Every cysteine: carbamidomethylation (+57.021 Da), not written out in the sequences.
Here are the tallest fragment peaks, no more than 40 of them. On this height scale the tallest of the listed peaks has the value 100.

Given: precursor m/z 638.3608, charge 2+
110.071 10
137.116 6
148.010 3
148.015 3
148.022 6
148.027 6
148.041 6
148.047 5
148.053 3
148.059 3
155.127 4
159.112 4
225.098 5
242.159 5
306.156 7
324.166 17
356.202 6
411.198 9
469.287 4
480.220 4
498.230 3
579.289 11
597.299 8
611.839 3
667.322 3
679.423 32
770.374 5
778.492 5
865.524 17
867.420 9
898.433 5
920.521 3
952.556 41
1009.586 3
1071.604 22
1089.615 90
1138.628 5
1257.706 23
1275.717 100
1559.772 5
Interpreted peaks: immonium H at 110.071 | y1-H2O at 137.116 | y1 at 155.127 | a2 at 159.112 | int(HS) at 225.098 | y2 at 242.159 | b3-H2O at 306.156 | b3 at 324.166 | y3 at 356.202 | b4 at 411.198 | y4 at 469.287 | b5-H2O at 480.220 | b5 at 498.230 | b6-H2O at 579.289 | b6 at 597.299 | y6 at 679.423 | y7 at 778.492 | y8 at 865.524 | b9 at 920.521 | y9 at 952.556 | y10-H2O at 1071.604 | y10 at 1089.615 | p at 1275.717
ID: SVHSSVPLLNSK(+8)
Estimated probability: 99%
Mods: a heavy SILAC label on K12 | Chemical formula: C49[13C]6H94N14[15N]2O18 | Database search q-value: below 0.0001 | Species: Homo sapiens | Observed mass: 1274.707 Da

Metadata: The sample originates from Homo sapiens. Jurkat-PD-1-OST cells mixed with SILAC heavy (Lys8/Arg10) Raji cells plus SEE, lysed in n-dodecyl-β-maltoside, Strep-Tactin affinity purification, trypsin digestion; Orbitrap Fusion Lumos HCD data-dependent acquisition. Sample details: strain: Jurkat T cells with heavy-labelled Raji B cells; material: PD-1-OST affinity-purified complexes from cell lysate; extract: Strep-Tactin affinity purification. Proteins were digested with trypsin. Instrument for these spectra: Orbitrap Fusion Lumos. Fragments with a clear isotope pattern were recalculated as singly charged ions.